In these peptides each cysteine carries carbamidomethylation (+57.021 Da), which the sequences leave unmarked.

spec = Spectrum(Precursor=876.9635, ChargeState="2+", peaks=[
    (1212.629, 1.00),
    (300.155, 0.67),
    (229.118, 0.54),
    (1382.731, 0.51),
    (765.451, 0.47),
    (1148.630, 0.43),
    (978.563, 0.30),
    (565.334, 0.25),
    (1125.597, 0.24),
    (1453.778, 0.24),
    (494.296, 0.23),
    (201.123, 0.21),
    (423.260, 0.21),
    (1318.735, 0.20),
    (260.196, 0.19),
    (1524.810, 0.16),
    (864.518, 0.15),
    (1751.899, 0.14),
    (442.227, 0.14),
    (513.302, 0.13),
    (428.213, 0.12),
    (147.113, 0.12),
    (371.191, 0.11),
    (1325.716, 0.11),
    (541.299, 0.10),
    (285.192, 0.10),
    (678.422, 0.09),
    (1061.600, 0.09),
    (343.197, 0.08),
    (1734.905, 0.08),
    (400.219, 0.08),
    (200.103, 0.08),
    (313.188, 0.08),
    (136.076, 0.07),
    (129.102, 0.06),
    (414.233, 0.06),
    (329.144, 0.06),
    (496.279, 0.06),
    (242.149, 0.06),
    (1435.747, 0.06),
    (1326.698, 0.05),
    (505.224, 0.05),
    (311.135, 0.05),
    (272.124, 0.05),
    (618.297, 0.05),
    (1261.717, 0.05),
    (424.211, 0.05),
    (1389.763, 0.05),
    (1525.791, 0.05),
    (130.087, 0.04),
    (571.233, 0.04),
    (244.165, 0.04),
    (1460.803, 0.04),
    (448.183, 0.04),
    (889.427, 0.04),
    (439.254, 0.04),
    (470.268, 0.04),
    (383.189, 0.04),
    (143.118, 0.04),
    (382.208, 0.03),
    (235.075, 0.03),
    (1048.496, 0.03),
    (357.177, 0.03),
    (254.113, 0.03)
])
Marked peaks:
y1-H2O	129.102
y1-NH3	130.087
immonium Y	136.076
y1	147.113
internal AAG	200.103
a2	201.123
b2	229.118
internal SM[Oxidation]	235.075
internal AGL	242.149
internal EAA-H2O	254.113
y2	260.196
internal EAA	272.124
b3	300.155
internal AAGL	313.188
internal EAAG	329.144
a4	343.197
b4	371.191
a5	400.219
internal NVSL	414.233
y3	423.260
b5	428.213
internal SM[Oxidation]NV	448.183
y4	494.296
a6	513.302
b6	541.299
y5	565.334
y6	678.422
y7	765.451
y8	864.518
y9	978.563
y10-CH4SO	1061.600
y10	1125.597
y11-CH4SO	1148.630
y11	1212.629
y12-CH4SO	1261.717
y13-CH4SO	1318.735
y12	1325.716
y13	1382.731
y14	1453.778
y15-CH4SO	1460.803
y15	1524.810
Hits:
1. VEAAGLSM[Oxidation]NVSLAAYLK (confidence 0.99)
Modified residues: oxidation on M8
Elemental formula: C77H129N19O25S
Theoretical neutral mass: 1751.9128 Da
Mass error: -0.2 ppm
Explained intensity: 86%
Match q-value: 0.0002
Residues whose order the peaks leave open: V1-E2

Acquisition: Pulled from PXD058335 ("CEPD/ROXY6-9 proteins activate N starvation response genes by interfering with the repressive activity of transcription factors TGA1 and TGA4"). Species sampled: Arabidopsis thaliana. Recorded for this sample: strain: Col-0; material: root; treatment: biotin 150 µM, 1 h; extract: streptavidin pull-down of biotinylated proteins. Protein cleavage by trypsin. MS used: Q Exactive HF. Processing: isotope clusters collapsed and converted to charge 1; other peaks left as measured.